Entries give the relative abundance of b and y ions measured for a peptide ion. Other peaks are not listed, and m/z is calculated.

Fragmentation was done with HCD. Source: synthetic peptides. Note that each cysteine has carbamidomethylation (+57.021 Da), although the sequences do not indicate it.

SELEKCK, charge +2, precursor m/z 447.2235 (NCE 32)
1. 147.113|0.13 (y1)
2. 217.082|0.91 (b2)
3. 282.644|0.01 (y4(2+))
4. 307.143|0.60 (y2)
5. 330.166|0.09 (b3)
6. 339.186|0.39 (y5(2+))
7. 403.707|0.12 (y6(2+))
8. 435.238|0.43 (y3)
9. 459.209|0.04 (b4)
10. 564.281|0.50 (y4)
11. 587.304|0.01 (b5)
12. 677.365|1.00 (y5)
13. 806.408|0.05 (y6)

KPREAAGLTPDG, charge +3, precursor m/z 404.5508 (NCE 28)
1. 191.066|0.12 (y2)
2. 288.119|0.62 (y3)
3. 327.190|0.02 (b6(2+))
4. 355.701|0.21 (b7(2+))
5. 382.256|0.01 (b3)
6. 389.167|0.02 (y4)
7. 412.243|0.82 (b8(2+))
8. 462.767|1.00 (b9(2+))
9. 511.293|0.04 (b10(2+))
10. 511.299|0.04 (b4)
11. 568.807|0.03 (b11(2+))
12. 653.373|0.06 (b6)
13. 710.394|0.33 (b7)
14. 823.478|0.47 (b8)
15. 924.526|0.04 (b9)

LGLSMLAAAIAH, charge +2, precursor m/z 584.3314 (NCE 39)
1. 156.077|1.00 (y1)
2. 171.113|0.32 (b2)
3. 227.114|0.87 (y2)
4. 284.197|0.10 (b3)
5. 340.198|0.28 (y3)
6. 371.229|0.07 (b4)
7. 411.235|0.20 (y4)
8. 482.272|0.20 (y5)
9. 502.269|0.03 (b5)
10. 553.309|0.31 (y6)
11. 666.393|0.16 (y7)
12. 797.434|0.07 (y8)
13. 828.465|0.01 (b9)
14. 884.466|0.12 (y9)
15. 997.550|0.01 (y10)
16. 1054.571|0.02 (y11)

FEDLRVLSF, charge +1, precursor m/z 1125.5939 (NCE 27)
1. 621.372|0.02 (y5)
2. 661.330|0.07 (b5)
3. 734.456|1.00 (y6)
4. 760.399|0.03 (b6)
5. 849.483|0.11 (y7)
6. 873.483|0.02 (b7)
7. 960.515|0.07 (b8)
8. 978.525|0.18 (y8)

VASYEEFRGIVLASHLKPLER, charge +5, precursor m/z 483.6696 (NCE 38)
1. 171.113|0.26 (b2)
2. 175.119|0.35 (y1)
3. 257.653|0.02 (y4(2+))
4. 258.145|0.02 (b3)
5. 304.162|0.04 (y2)
6. 378.242|0.01 (y6(2+))
7. 417.246|0.07 (y3)
8. 446.772|0.26 (y7(2+))
9. 490.288|0.15 (y8(2+))
10. 514.298|1.00 (y4)
11. 525.806|0.13 (y9(2+))
12. 530.326|0.01 (y14(3+))
13. 579.349|0.09 (y15(3+))
14. 582.348|0.12 (y10(2+))
15. 622.363|0.13 (y16(3+))
16. 631.883|0.06 (y11(2+))
17. 642.393|0.71 (y5)
18. 665.378|0.29 (y17(3+))
19. 716.935|0.02 (y13(2+))
20. 719.732|0.08 (y18(3+))
21. 748.743|0.04 (y19(3+))
22. 755.477|0.62 (y6)
23. 892.536|0.11 (y7)
24. 933.041|0.02 (y16(2+))
25. 979.568|0.09 (y8)
26. 982.463|0.03 (b8)
27. 997.563|0.02 (y17(2+))
28. 1050.605|0.08 (y9)

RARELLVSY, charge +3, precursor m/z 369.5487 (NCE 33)
1. 182.081|1.00 (y1)
2. 192.627|0.07 (b3(2+))
3. 257.148|0.54 (b4(2+))
4. 269.113|0.31 (y2)
5. 313.690|0.65 (b5(2+))
6. 370.232|1.00 (b6(2+))
7. 419.767|0.39 (b7(2+))
8. 463.283|0.18 (b8(2+))
9. 626.373|0.11 (b5)
10. 739.457|0.16 (b6)

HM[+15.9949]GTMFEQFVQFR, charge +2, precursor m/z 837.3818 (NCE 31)
1. 175.119|0.18 (y1)
2. 285.102|0.35 (b2)
3. 322.187|0.04 (y2)
4. 450.246|0.16 (y3)
5. 549.314|0.05 (y4)
6. 696.383|0.18 (y5)
7. 824.441|0.21 (y6)
8. 953.484|0.22 (y7)
9. 1100.552|0.41 (y8)
10. 1231.593|0.27 (y9)
11. 1332.641|0.05 (y10)
12. 1389.662|1.00 (y11)
13. 1536.697|0.12 (y12)

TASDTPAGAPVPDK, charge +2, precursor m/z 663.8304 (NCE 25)
1. 147.113|0.08 (y1)
2. 173.092|0.32 (b2)
3. 260.124|0.07 (b3)
4. 262.140|0.07 (y2)
5. 359.193|0.53 (y3)
6. 375.151|0.13 (b4)
7. 426.235|0.18 (y9(2+))
8. 458.261|0.02 (y4)
9. 476.199|0.30 (b5)
10. 476.759|0.06 (y10(2+))
11. 555.314|0.16 (y5)
12. 577.788|0.03 (y12(2+))
13. 613.307|0.03 (y13(2+))
14. 626.351|0.03 (y6)
15. 644.289|0.05 (b7)
16. 683.372|0.10 (y7)
17. 701.310|0.03 (b8)
18. 754.409|0.05 (y8)
19. 772.347|0.09 (b9)
20. 851.462|1.00 (y9)
21. 952.510|0.11 (y10)
22. 968.468|0.14 (b11)
23. 1067.537|0.08 (y11)
24. 1154.569|0.22 (y12)

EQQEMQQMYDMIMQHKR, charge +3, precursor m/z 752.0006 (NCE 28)
1. 175.119|0.33 (y1)
2. 258.108|0.56 (b2)
3. 303.214|0.08 (y2)
4. 440.273|0.21 (y3)
5. 472.252|0.22 (y7(2+))
6. 529.765|0.08 (y8(2+))
7. 568.331|0.21 (y4)
8. 611.297|0.34 (y9(2+))
9. 676.817|0.40 (y10(2+))
10. 699.372|0.40 (y5)
11. 740.846|0.57 (y11(2+))
12. 804.876|0.64 (y12(2+))
13. 812.456|0.09 (y6)
14. 870.396|1.00 (y13(2+))
15. 934.917|0.84 (y14(2+))
16. 943.496|0.24 (y7)
17. 998.947|0.67 (y15(2+))
18. 1058.523|0.36 (y8)
19. 1221.587|0.22 (y9)
20. 1352.627|0.09 (y10)

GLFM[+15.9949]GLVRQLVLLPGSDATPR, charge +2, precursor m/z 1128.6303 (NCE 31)
1. 175.119|0.10 (y1)
2. 272.172|0.19 (y2)
3. 318.181|0.03 (b3)
4. 373.219|0.04 (y3)
5. 444.257|1.00 (y4)
6. 761.939|0.03 (y14(2+))
7. 800.390|0.41 (y8)
8. 896.526|0.10 (y17(2+))
9. 913.474|0.11 (y9)
10. 1026.558|0.11 (y10)
11. 1125.626|0.08 (y11)
12. 1230.703|0.03 (b11)
13. 1366.769|0.10 (y13)
14. 1456.871|0.11 (b13)
15. 1813.004|0.18 (b17)
16. 1985.089|0.03 (b19)